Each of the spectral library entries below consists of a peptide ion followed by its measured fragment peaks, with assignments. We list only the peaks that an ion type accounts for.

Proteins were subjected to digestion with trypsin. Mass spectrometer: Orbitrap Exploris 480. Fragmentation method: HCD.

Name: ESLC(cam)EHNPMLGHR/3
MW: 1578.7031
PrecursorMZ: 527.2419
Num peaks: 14
102.055 61 a1+
110.071 47 immonium H
133.043 25 immonium C(cam)
175.119 88 y1+
369.199 65 y3+
481.248 21 y8++
482.284 100 y4+
613.326 19 y5+
616.771 19 y10-H2O++
682.322 26 y11++
710.379 67 y6+
725.839 18 y12++
824.427 27 y7+
852.330 88 b7-H2O+
Match confidence: 99%